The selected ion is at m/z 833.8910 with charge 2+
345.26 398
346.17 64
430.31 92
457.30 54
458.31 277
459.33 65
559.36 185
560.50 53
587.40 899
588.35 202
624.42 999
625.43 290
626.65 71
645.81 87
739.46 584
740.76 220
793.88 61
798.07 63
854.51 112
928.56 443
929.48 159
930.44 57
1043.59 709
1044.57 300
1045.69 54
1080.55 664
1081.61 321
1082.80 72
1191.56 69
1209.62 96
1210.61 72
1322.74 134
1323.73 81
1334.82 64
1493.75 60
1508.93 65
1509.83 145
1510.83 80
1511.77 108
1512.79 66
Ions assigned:
624.42	y5
739.46	y6 +D
854.51	y7 +D
1080.55	y9 +PE
1209.62	y10 +E
1322.74	y11 +I
345.26	b1 +[TMT6plex]-D
458.31	b2 +I
587.40	b3 +E
928.56	b6 +PED
1043.59	b7 +D
1334.82	b9 +YQ
1191.56	y10-H2O
430.31	a2
559.36	a3
459.33	b2 iso1
588.35	b3 iso1
625.43	y5 iso1
929.48	b6 iso1
1044.57	b7 iso1
1081.61	y9 iso1
1210.61	y10 iso1
1323.73	y11 iso1
Candidates:
1) [TMT6plex]-DIEPEDDYQSAR, near certain, 99%
Modified residues: a TMT 6/10/11-plex tag on the N-terminus
Chemical formula: C67[13C]4H108N17[15N]O28
Calculated mass: 1665.7685 Da
Mass error: -0.6 ppm
Intensity explained: 84%
Protein: Band 7 domain-containing protein (PECAL_2P25900, A0A8J2SLQ0)
Organism: Pelagomonas calceolata
Measured neutral mass: 1665.767 Da

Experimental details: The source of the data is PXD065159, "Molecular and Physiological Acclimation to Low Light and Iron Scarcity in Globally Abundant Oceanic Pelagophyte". The biological source of the sample is Pelagomonas calceolata. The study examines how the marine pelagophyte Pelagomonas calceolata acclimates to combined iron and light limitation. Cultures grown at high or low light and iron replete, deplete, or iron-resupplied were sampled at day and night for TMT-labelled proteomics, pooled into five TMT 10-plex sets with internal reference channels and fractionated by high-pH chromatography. The sample was digested using trypsin. Instrument used: LTQ Orbitrap Velos. Fragmentation used: CID. Low-resolution MS/MS; allow 0.5 m/z on fragment masses.